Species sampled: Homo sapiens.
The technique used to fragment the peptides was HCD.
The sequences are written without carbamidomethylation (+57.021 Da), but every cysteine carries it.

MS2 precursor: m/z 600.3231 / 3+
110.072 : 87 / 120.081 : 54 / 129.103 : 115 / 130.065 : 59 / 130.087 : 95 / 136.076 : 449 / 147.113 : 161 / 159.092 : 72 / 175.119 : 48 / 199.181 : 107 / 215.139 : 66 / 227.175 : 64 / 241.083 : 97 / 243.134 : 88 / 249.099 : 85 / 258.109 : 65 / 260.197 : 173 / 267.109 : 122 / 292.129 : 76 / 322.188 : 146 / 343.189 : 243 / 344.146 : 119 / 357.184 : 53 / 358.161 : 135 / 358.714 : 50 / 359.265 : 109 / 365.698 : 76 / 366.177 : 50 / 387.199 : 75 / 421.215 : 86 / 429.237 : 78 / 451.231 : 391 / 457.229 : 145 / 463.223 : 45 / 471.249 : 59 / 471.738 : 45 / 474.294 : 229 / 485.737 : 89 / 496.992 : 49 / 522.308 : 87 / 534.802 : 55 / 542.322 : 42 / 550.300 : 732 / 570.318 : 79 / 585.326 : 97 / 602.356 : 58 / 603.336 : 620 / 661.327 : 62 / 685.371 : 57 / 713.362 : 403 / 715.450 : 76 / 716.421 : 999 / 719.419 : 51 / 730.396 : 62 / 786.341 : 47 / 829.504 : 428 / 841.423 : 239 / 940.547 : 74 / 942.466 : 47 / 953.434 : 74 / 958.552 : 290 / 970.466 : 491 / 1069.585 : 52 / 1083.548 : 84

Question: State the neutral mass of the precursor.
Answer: Subtract 1.00728 from the m/z and multiply the result by 3: 1797.947 Da.

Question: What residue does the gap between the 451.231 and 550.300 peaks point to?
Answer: Observed 99.069, residue mass 99.068, matched to valine (V).

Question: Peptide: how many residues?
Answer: 15 residues long.

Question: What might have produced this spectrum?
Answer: AIHEVYQELIQ[Deamidated]DVLK - firm, 99%

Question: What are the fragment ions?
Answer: [(110.07, "imm. H"), (129.10, "y1-H2O"), (130.09, "y1-NH3"), (136.08, "imm. Y"), (147.11, "y1"), (199.18, "internal-LI-CO"), (215.14, "internal-EL-CO"), (227.18, "internal-LI"), (243.13, "internal-EL"), (249.10, "internal-HE-H2O"), (258.11, "internal-QE"), (260.20, "y2"), (267.11, "internal-HE"), (292.13, "internal-YQ"), (322.19, "b3"), (344.15, "internal-Q[Deamidated]DV"), (357.18, "b6^2"), (358.16, "internal-IQ[Deamidated]D"), (358.71, "y6^2"), (359.27, "y3"), (366.18, "internal-HEV"), (421.22, "b7^2"), (451.23, "b4"), (457.23, "internal-IQ[Deamidated]DV"), (471.25, "internal-LIQ[Deamidated]D"), (474.29, "y4"), (485.74, "b8^2"), (522.31, "a5"), (534.80, "y9-H2O^2"), (550.30, "b5"), (585.33, "y5-H2O"), (603.34, "y5"), (685.37, "a6"), (713.36, "b6"), (716.42, "y6"), (730.40, "y12-H2O^2"), (829.50, "y7"), (841.42, "b7"), (942.47, "a8"), (953.43, "b8-NH3"), (958.55, "y8"), (970.47, "b8"), (1069.59, "y9-NH3"), (1083.55, "b9")]